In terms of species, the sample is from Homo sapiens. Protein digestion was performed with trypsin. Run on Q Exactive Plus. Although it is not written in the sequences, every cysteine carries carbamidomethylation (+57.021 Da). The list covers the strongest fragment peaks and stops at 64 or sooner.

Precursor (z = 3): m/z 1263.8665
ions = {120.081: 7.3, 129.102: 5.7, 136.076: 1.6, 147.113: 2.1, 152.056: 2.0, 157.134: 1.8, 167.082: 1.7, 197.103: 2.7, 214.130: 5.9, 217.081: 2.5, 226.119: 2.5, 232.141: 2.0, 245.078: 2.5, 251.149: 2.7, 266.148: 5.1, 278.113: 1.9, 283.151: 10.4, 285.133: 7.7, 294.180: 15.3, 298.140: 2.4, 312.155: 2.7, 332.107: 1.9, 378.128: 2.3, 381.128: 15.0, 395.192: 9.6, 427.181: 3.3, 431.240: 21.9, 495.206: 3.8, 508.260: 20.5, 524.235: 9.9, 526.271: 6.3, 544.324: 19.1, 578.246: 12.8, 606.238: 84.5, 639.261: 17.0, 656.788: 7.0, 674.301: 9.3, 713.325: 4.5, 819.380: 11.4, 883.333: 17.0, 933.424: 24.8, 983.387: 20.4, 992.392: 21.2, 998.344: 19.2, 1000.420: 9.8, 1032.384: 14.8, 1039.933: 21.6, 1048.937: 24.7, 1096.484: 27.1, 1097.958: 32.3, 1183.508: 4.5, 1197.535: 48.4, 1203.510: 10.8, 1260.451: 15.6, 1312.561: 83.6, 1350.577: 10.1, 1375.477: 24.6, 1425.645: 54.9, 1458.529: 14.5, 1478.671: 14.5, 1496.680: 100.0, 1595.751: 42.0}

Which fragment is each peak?
147.113 -> y_1 +K; 294.180 -> y_2 +F; 431.240 -> y_3 +H; 544.324 -> y_4 +L; 819.380 -> y_6 +CD; 933.424 -> y_7 +N; 1096.484 -> y_8 +Y; 1197.535 -> y_9 +T; 1312.561 -> y_10 +D; 656.788 -> y_10^2; 1425.645 -> y_11 +I; 713.325 -> y_11^2; 1496.680 -> y_12 +A; 1595.751 -> y_13 +V; 214.130 -> b_2 +GR; 381.128 -> b_3 +S[+79.9663]; 606.238 -> b_5 +PQ; 1000.420 -> b_9; 129.102 -> y_1-18; 1478.671 -> y_12-18; 197.103 -> b_2-17; 283.151 -> b_3-98; 508.260 -> b_5-98; 992.392 -> b_18-98^2; 1032.384 -> b_18-18^2; 1048.937 -> b_19-98^2; 578.246 -> a_5; 217.081 -> internal-DT; 226.119 -> internal-PQ; 245.078 -> internal-ED; 251.149 -> internal-LH; 266.148 -> internal-PPA; 278.113 -> internal-YN; 285.133 -> internal-HF; 298.140 -> internal-PAE; 332.107 -> internal-DDT; 378.128 -> internal-DDF; 395.192 -> internal-PPAE; 427.181 -> internal-PAEE; 524.235 -> internal-PPAEE; 639.261 -> internal-PPAEED; 120.081 -> immonium F; 136.076 -> immonium Y

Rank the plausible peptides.
GRS[+79.9663]PQPPAEEDEDDFDDTLVAIDTYNCDLHFK - very strong